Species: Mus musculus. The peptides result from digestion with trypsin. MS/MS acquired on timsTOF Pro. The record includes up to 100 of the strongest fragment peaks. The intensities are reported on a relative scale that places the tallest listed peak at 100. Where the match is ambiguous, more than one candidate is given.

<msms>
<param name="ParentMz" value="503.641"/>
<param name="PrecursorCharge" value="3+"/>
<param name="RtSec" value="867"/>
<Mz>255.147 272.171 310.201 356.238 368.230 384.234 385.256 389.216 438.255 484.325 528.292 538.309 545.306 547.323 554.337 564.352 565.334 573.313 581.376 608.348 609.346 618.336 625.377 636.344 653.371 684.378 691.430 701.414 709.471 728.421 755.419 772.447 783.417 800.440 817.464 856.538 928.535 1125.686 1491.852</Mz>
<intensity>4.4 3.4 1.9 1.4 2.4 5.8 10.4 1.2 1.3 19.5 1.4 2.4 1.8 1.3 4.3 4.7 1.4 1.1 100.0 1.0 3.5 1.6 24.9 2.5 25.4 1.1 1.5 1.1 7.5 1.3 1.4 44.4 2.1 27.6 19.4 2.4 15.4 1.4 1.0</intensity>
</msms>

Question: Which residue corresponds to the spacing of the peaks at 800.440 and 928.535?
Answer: The observed gap, 128.095, agrees with the residue mass of lysine (K), 128.095.

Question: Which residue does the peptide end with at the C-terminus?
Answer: Arginine, written R.

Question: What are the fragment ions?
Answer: 272.171: y2 +PR | 385.256: y3 +L | 484.325: y4 +V | 581.376: y5 +P | 709.471: y6 +K | 856.538: y7 +F | 1125.686: y10 +PTA | 384.234: b4 | 653.371: b7 +PTA | 800.440: b8 +F | 928.535: b9 +K | 255.147: y2-NH3 | 368.230: y3-NH3 | 564.352: y5-NH3 | 554.337: y10-H2O++ | 636.344: b7-NH3 | 783.417: b8-NH3 | 356.238: a4 | 625.377: a7 | 772.447: a8 | 545.306: internal-PTAFK

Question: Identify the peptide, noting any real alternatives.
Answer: GAVRPTAFKPVLPR
Certainty: near certain, 99%
Close rivals: -

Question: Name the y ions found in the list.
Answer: y2, y3, y4, y5, y6, y7 and y10.

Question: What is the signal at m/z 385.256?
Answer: The m/z 385.256 peak is y3, meaning the last 3 residues (LPR), charge 1+.

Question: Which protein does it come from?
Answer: Leucine zipper putative tumor suppressor 1 (Lzts1, P60853), residues 120 to 133.

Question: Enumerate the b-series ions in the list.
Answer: b4, b7, b8 and b9.